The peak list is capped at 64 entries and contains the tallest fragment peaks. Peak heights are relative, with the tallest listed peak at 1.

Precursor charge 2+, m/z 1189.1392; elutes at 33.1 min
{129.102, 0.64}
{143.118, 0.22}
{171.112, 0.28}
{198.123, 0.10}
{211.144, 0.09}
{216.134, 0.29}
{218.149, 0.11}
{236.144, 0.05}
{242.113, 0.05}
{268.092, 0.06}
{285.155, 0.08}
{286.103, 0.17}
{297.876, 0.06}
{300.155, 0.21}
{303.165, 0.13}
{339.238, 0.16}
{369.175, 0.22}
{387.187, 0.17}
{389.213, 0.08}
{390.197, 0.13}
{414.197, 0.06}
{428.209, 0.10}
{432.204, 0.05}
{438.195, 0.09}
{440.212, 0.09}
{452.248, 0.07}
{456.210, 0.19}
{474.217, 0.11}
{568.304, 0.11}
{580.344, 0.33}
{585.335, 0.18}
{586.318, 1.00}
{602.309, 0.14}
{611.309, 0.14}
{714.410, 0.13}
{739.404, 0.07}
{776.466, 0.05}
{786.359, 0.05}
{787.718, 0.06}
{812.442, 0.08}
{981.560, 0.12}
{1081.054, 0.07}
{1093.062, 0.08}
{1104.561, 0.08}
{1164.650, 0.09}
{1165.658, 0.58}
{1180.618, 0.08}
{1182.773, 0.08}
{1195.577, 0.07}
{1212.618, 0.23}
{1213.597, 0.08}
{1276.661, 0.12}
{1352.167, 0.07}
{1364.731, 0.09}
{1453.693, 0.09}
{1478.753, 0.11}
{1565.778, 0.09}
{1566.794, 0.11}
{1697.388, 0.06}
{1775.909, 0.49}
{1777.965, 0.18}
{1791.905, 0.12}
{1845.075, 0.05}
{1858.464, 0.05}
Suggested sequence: AVESSKPLSNAQPSGPLKPVGN[Deamidated]AK, 99%
PTMs: deamidation on N22; Chemical formula: C103H173N29O35; Calculated monoisotopic mass: 2376.2649 Da; Error: -0.4 ppm; From protein: Myosin light chain kinase, smooth muscle (MYLK, Q15746); Location: 1007-1030; Measured neutral mass: 2376.264 Da; Order not shown by the fragments: A1-V2, P7-L8, S9-N10, A11-Q12, P13-S14, G15-L17, P19-V20, G21-N22, A23-K24
Peaks accounted for:
129.102: y1-18
143.118: a2
171.112: b2
198.123: SK-18 internal
211.144: PL internal
216.134: SK internal
218.149: y2
242.113: PSG internal
285.155: SSK-18 internal
300.155: b3
303.165: SSK internal
339.238: KPL internal
369.175: b4-18
387.187: b4
390.197: y4
432.204: ESSK internal
440.212: PVGN[Deamidated]A internal
452.248: PSGPL internal
456.210: b5-18
474.217: b5
580.344: PSGPLK internal
586.318: y6
602.309: b6
611.309: PLSNAQ internal
714.410: y7
812.442: b8
981.560: y10
1165.658: y12
1180.618: precursor-17^2
1195.577: b12-17
1212.618: b12
1364.731: y14

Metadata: Material from Homo sapiens was analysed. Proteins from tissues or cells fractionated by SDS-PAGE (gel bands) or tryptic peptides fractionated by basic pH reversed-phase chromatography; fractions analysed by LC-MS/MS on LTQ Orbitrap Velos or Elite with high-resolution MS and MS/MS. Recorded for this sample: clinical group: histologically normal; time: adult; material: prostate; extract: basic reversed-phase peptide fractionation; method: basic reversed-phase fractionation, LTQ Orbitrap Elite; fraction: 04. The digesting enzyme was trypsin. The fragments were produced by HCD.